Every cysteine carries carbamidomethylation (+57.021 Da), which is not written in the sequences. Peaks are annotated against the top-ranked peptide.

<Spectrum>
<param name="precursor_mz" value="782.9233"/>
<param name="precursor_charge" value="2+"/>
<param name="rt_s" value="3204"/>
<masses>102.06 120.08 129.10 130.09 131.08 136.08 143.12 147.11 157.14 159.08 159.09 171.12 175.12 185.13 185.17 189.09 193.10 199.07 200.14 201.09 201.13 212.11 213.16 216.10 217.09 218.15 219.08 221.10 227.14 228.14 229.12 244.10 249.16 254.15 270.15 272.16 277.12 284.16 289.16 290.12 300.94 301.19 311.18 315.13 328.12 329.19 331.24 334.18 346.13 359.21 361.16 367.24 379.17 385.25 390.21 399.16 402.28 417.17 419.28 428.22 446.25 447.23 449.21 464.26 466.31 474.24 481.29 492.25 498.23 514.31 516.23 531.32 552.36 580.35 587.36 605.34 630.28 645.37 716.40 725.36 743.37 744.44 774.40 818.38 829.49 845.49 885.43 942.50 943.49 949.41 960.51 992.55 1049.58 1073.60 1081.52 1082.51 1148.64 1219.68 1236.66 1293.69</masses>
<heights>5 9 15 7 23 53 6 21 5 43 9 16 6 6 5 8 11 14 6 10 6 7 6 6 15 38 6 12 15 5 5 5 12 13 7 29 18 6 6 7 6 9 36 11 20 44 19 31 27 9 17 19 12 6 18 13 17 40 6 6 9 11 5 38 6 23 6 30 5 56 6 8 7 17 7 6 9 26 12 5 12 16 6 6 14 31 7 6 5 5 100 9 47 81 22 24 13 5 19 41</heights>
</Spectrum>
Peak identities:
* 960.51 = y9
* 1073.60 = y10
* 136.08 = Imm-Y
* 329.19 = b4
* 159.08 = b2
* 1293.69 = y12
* 464.26 = a5
* 218.15 = y2
* 311.18 = b4-H2O
* 334.18 = internal LGY
* 845.49 = y8
* 492.25 = b5
* 272.16 = b3
* 645.37 = y6
* 131.08 = a2
* 474.24 = b5-H2O
* 147.11 = y1
* 1236.66 = y11
* 331.24 = y3
* 402.28 = y4
* 744.44 = y7
* 171.12 = internal LG
* 217.09 = internal DT
* 129.10 = y1-H2O
* 199.07 = internal DT-H2O
* 254.15 = b3-H2O
* 221.10 = internal GY
* 193.10 = internal GY-CO
* 315.13 = internal NEA
* 201.09 = internal EA
* 301.19 = a4
* 531.32 = y5
* 189.09 = internal DT-CO
* 130.09 = y1-NH3
* 216.10 = internal NE-CO
* 185.13 = internal AL
* 605.34 = b6
* 428.22 = internal NEAI
* 201.13 = y2-NH3
* 143.12 = internal LG-CO
* 200.14 = y2-H2O
* 385.25 = y4-NH3
* 942.50 = y9-H2O
* 102.06 = Imm-E
* 244.10 = internal NE
* 157.14 = internal AL-CO
* 449.21 = internal GYID
* 943.49 = y9-NH3
* 229.12 = internal ID
Best hit: SALGYIDTVNEAIAK
Confidence in the match: 99%
Elemental formula: C69H113N17O24
Precursor mass error: +11.2 ppm
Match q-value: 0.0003
Observed mass: 1563.832 Da
Order not shown by the fragments: S1-A2

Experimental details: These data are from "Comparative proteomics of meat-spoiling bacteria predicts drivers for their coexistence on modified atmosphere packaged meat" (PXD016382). Experimental condition: material: bacterial cells; medium: meat simulation medium; time: exponential growth phase. Proteolytic enzyme: trypsin. Which instrument and fragmentation? Q Exactive HF-X and HCD.